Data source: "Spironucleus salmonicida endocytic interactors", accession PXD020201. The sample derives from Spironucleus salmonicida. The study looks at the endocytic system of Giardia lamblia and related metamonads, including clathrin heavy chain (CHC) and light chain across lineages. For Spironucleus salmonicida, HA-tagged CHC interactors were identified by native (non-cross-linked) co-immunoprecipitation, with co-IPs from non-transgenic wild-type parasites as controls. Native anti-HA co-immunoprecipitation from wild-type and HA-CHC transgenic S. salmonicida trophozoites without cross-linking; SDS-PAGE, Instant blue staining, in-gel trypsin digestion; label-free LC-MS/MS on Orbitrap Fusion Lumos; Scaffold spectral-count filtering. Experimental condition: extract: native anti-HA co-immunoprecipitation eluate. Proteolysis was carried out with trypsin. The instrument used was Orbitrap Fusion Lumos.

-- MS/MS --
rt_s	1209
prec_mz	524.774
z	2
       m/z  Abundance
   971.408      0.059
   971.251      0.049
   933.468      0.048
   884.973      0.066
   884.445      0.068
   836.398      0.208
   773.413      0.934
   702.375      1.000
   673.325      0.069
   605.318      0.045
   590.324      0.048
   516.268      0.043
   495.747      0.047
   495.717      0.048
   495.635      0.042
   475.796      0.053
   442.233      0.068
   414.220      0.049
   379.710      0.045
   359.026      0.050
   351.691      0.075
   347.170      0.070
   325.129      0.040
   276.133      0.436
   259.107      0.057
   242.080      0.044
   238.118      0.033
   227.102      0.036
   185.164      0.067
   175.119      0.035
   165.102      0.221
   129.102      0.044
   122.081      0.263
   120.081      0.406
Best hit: FQAPETISR
Posterior probability: 0.98
Competing matches: n/a
Modifications: none
Monoisotopic mass: 1047.5349 Da
Share of listed intensity explained: 66%
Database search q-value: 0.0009
Labelled peaks: 120.08 is immonium F; 175.12 is y1; 227.10 is internal-PE; 259.11 is b2-NH3; 276.13 is b2; 347.17 is b3; 351.69 is y6²⁺; 442.23 is y8-H2O²⁺; 605.32 is y5; 702.38 is y6; 773.41 is y7; 884.45 is y8-NH3